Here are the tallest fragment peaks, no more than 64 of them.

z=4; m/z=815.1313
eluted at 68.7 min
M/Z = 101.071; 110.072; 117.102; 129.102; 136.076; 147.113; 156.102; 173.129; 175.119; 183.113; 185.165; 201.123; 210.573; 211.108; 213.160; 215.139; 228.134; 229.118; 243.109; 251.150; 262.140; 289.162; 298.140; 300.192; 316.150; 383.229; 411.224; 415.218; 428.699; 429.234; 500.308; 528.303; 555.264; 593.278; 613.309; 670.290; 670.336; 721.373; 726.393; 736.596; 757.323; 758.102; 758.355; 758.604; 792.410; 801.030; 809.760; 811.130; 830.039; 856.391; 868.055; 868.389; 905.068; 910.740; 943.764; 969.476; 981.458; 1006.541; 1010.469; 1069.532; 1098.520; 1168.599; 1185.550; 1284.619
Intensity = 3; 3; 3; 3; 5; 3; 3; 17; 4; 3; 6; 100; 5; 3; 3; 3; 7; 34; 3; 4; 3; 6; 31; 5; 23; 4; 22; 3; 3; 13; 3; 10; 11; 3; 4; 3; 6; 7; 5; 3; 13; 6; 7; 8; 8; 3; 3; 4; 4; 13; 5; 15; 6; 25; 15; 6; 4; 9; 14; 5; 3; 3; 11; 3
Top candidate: DISLVQNSYM[+15.9949]YDRDGSLVSEIVSDHENR
Confidence: 99%
Calculated monoisotopic mass: 3256.4942 Da | Error: +0.6 ppm | Explained intensity: 80% | Bonds covered: 17 of 27 | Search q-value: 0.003 | Protein: Penicillin-binding protein 4 (pbpD, P40750) | Location: 49-76 | Neutral mass: 3256.496 Da
Peak identities:
- 175.119: y1
- 289.162: y2
- 555.264: y4
- 670.290: y5
- 757.323: y6
- 856.391: y7
- 428.699: y7++
- 969.476: y8
- 1098.520: y9
- 1185.550: y10
- 593.278: y10++
- 1284.619: y11
- 801.030: y20+++
- 830.039: y21+++
- 868.055: y22+++
- 910.740: y23+++
- 943.764: y24+++
- 981.458: y25+++
- 1010.469: y26+++
- 758.102: y26++++
- 229.118: b2
- 316.150: b3
- 429.234: b4
- 528.303: b5
- 211.108: b2-H2O
- 298.140: b3-H2O
- 411.224: b4-H2O
- 201.123: a2
- 500.308: a5
- 185.165: int LV-CO
- 213.160: int LV
- 228.134: int VQ
- 243.109: int QN
- 300.192: int SLV
- 415.218: int IVSD
- 101.071: immonium Q
- 110.072: immonium H
- 136.076: immonium Y
- 758.355: y26++++ M+1
- 758.604: y26++++ M+2
- 868.389: y22+++ M+1

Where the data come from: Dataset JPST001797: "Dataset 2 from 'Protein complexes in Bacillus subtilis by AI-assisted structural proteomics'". Biological source: Bacillus subtilis subsp. subtilis str. 168. Experimental condition: strain: 168; material: cell debris (insoluble fraction); treatment: in-cell crosslinking with DSSO; fraction: SCX 6, SEC 7. enzyme=trypsin. What were the spectra measured on? Q Exactive HF.